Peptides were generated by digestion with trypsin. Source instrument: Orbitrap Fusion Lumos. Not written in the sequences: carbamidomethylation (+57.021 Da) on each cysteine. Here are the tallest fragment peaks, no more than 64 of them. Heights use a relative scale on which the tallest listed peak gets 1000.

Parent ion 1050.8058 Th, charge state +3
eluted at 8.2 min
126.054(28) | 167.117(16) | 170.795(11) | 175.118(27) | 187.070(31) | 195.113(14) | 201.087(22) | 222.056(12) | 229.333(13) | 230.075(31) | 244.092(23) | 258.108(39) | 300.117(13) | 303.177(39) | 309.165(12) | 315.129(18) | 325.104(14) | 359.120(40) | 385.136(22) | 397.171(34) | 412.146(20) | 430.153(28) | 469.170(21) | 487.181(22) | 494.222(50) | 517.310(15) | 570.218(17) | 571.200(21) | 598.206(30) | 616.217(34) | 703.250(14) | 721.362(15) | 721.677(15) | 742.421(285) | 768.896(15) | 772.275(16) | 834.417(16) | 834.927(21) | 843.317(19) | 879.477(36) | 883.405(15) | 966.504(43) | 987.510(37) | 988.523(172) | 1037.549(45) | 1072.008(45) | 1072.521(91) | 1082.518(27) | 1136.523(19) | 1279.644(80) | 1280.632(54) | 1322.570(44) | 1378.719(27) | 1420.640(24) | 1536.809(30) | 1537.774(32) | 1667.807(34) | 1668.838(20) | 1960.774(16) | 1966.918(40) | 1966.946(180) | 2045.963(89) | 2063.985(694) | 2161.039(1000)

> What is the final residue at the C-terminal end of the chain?
Arginine, i.e. R.

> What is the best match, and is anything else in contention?
DGGEAGESSAEPPPSDMGTVGGQASHPQTLGAR
Confidence: firm, 99%

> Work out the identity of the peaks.
internal PP-CO at 167.117, y1 at 175.118, internal GE at 187.070, internal PP at 195.113, internal EA at 201.087, b3 at 230.075, internal GGE at 244.092, internal GEA at 258.108, internal PSD at 300.117, y3 at 303.177, internal GGEA at 315.129, b4 at 359.120, internal PPSD at 397.171, b5-H2O at 412.146, b5 at 430.153, b6-H2O at 469.170, b6 at 487.181, internal PPPSD at 494.222, y5 at 517.310, b7-H2O at 598.206, b7 at 616.217, b8 at 703.250, y7 at 742.421, y16++ at 768.896, b9-H2O at 772.275, y17++ at 834.417, b10-H2O at 843.317, y8 at 879.477, y18-NH3++ at 883.405, y9 at 966.504, y10 at 1037.549, y22-H2O++ at 1072.008, y22-NH3++ at 1072.521, y23-H2O++ at 1136.523, y13 at 1279.644, y14 at 1378.719, y16 at 1536.809, y17 at 1667.807, y20 at 1966.946, y21-H2O at 2045.963, y21 at 2063.985, y22 at 2161.039

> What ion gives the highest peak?
The peak at m/z 2161.039 is assigned to y22, which represents the last 22 residues (PPPSDMGTVGGQASHPQTLGAR), charge 1+.

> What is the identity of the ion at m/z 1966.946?
The peak at m/z 1966.946 is y20: the last 20 residues (PSDMGTVGGQASHPQTLGAR), charge 1+.

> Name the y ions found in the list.
y1, y3, y5, y7, y8, y9, y10, y13, y14, y16, y17, y20, y21 and y22.